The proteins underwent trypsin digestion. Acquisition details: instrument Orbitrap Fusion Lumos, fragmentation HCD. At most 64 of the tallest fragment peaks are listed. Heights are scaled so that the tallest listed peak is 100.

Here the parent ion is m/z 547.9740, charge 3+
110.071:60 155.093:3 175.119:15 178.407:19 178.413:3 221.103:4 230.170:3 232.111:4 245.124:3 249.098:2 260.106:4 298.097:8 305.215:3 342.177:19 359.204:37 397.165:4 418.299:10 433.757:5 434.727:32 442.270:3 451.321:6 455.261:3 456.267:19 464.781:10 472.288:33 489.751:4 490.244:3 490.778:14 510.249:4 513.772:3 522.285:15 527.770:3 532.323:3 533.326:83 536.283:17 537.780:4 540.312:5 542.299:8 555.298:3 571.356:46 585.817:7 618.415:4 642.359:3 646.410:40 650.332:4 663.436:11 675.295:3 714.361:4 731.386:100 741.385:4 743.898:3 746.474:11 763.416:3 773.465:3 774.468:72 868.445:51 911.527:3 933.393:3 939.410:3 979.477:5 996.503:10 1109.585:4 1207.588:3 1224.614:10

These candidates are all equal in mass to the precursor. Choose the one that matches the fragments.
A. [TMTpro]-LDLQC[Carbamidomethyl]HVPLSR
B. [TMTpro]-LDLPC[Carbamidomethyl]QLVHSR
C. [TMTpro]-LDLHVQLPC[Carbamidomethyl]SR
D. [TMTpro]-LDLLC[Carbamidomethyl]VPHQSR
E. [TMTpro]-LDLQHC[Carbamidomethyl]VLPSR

Selected: E, [TMTpro]-LDLQHC[Carbamidomethyl]VLPSR. Ion matches (b and y): 15 for A, 8 for B, 8 for C, 8 for D and 20 for E.

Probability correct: 99%
Peaks accounted for:
y1: 175.119
y3: 359.204
y4: 472.288
y5: 571.356
y6: 731.386
y7: 868.445
y7++: 434.727
y8: 996.503
y9: 1109.585
y9++: 555.298
y10: 1224.614
b1: 418.299
b2: 533.326
b3: 646.410
b4: 774.468
b5: 911.527
b5++: 456.267
b6++: 536.283
b7++: 585.817
b8++: 642.359
y2-NH3: 245.124
y3-NH3: 342.177
y4-NH3: 455.261
y6-NH3: 714.361
y8-NH3: 979.477
y8-H2O++: 489.751
y8-NH3++: 490.244
y10-NH3: 1207.588
b6-NH3++: 527.770
a3: 618.415
a4: 746.474
prec-NH3+++: 542.299
internal-C[Carbamidomethyl]V-CO: 232.111
internal-C[Carbamidomethyl]V: 260.106
internal-HC[Carbamidomethyl]: 298.097
internal-HC[Carbamidomethyl]V: 397.165
internal-HC[Carbamidomethyl]VL: 510.249
immonium H: 110.071
cleaved tag: 305.215